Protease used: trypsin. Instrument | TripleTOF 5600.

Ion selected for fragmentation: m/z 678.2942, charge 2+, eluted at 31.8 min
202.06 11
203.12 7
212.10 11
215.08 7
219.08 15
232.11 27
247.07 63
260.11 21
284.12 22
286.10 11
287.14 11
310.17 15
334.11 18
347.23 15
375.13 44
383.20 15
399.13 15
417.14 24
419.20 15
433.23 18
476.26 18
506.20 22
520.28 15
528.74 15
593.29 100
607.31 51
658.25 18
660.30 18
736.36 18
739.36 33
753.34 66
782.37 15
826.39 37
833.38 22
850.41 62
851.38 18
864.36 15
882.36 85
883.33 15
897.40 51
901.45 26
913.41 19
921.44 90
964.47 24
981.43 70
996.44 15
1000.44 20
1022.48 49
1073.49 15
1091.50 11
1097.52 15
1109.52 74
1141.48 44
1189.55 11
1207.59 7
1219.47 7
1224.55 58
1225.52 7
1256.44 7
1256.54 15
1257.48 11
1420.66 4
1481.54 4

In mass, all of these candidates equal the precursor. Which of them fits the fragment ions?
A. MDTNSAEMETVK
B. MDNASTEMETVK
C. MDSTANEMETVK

Pick C, MDSTANEMETVK.

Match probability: 0.99
Peaks accounted for:
mz,ion
219.08,a2+
247.07,b2+
287.14,int. TAN
334.11,b3+
347.23,y3+
375.13,int. NEM
417.14,b4-H2O+
476.26,y4+
506.20,b5+
607.31,y5+
736.36,y6+
833.38,y7-NH3+
850.41,y7+
921.44,y8+
1022.48,y9+
1091.50,y10-H2O+
1109.52,y10+
1224.55,y11+